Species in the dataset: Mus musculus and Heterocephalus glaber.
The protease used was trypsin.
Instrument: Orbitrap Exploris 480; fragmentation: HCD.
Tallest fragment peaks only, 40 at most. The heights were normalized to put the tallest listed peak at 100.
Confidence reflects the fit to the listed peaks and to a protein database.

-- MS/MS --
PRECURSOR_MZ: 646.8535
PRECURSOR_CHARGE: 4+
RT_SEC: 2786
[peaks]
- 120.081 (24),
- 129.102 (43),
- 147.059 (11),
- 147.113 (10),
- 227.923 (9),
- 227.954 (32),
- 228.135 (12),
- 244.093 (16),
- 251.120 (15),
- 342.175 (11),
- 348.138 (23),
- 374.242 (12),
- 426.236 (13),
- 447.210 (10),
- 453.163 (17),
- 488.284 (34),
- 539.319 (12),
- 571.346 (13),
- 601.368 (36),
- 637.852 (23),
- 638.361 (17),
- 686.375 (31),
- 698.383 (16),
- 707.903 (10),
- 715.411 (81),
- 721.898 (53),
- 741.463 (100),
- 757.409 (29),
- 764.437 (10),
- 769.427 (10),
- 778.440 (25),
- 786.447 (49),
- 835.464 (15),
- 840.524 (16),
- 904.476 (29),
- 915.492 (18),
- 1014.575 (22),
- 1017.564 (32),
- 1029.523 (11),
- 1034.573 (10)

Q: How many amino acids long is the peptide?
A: 23 residues.

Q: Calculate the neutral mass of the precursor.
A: 2583.385 Da, which is the difference m/z − 1.00728 multiplied by 4.

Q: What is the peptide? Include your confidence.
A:
  KISELDAFLKEPALNEANLNNLK	99%

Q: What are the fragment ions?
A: 147.113 (y1), 374.242 (y3), 488.284 (y4), 601.368 (y5), 715.411 (y6), 786.447 (y7), 915.492 (y8), 1029.523 (y9), 571.346 (b5), 686.375 (b6), 757.409 (b7), 904.476 (b8), 1017.564 (b9), 637.852 (b11^2), 721.898 (b13^2), 778.440 (b14^2), 835.464 (b15^2), 129.102 (y1-18), 698.383 (y6-17), 769.427 (y7-17), 228.135 (int. LN), 244.093 (int. NE), 342.175 (int. NLN), 426.236 (int. KEPA), 120.081 (F immonium)

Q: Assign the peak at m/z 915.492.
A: The peak at m/z 915.492 is the ion y8, which here means the last 8 residues (EANLNNLK), charge 1+.

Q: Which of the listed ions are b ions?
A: b5, b6, b7, b8, b9, b11, b13, b14 and b15.

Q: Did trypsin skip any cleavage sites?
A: n = 2; after K1 and K10.